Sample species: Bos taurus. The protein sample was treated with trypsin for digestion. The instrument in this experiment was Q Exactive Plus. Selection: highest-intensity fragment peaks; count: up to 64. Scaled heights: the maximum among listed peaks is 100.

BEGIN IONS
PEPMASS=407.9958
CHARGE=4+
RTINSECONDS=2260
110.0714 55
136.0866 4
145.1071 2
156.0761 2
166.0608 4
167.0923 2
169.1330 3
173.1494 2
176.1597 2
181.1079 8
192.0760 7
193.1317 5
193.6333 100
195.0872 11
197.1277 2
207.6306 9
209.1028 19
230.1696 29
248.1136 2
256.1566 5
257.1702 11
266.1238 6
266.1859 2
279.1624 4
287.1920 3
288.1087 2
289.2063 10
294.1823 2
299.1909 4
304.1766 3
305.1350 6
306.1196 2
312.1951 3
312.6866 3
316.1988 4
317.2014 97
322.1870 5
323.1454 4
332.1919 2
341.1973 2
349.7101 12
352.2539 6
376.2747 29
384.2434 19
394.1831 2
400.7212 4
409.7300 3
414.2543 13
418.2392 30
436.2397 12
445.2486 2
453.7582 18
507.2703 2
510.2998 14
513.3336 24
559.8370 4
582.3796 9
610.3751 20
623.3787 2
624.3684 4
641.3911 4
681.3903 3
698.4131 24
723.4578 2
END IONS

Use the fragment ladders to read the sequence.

Since the precursor at m/z 407.9958 has charge 4+, its neutral mass is 1627.954 Da.

y ions: C-terminus first, starting mass water plus a proton (19.018):
y1 376.2747: +357.2569 = K(+229.16)
y2 513.3336: +137.0589 = H
y3 641.3911: +128.0575 = Q
y4 698.4131: +57.0220 = G
Last y ion to MH+: 930.55 = an open gap

b series from the N-terminal end, starting value H+ (1.007):
b1 317.2014: +316.1941 = S with the terminal +229.16
b2 414.2543: +97.0529 = P
b4 610.3751: +196.1208 = a gap (could be P + V, in either order)
b5 723.4578: +113.0827 = L/I

Across the two ladders, b 723.4578 to the complement of y 698.4131: 208.10 = a gap (could be A + H, in either order)

Reading, N- to C-terminus: [TMT6plex]-SP<gap 196.1208>L<gap 208.10>GQHK[TMT6plex] (unresolved stretches are given as masses). Read L as L or I.

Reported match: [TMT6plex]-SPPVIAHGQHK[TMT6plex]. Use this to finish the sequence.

- PV: calculated 196.121, observed 196.1208
- AH: calculated 208.096, observed 208.10
Total: 1627.956 Da calculated, 1627.954 Da from the precursor.

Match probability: 0.99
Fragment assignments: 376.27 y1 | 513.33 y2 | 257.17 y2++ | 641.39 y3 | 698.41 y4 | 349.71 y4++ | 418.24 y5++ | 279.16 y5+++ | 453.76 y6++ | 510.30 y7++ | 559.84 y8++ | 317.20 b1 | 414.25 b2 | 610.38 b4 | 723.46 b5 | 623.38 y3-H2O | 624.37 y3-NH3 | 312.69 y3-NH3++ | 681.39 y4-NH3 | 341.20 y4-NH3++ | 409.73 y5-NH3++ | 445.25 y6-NH3++ | 289.21 a1 | 582.38 a4 | 167.09 int(HG-CO) | 169.13 int(PV-CO) | 181.11 int(AH-CO) | 195.09 int(HG) | 197.13 int(PV) | 209.10 int(AH) | 266.12 int(QH) | 294.18 int(PPV) | 322.19 int(IAH) | 323.15 int(HGQ) | 394.18 int(AHGQ) | 110.07 imm(H) | 230.17 whole tag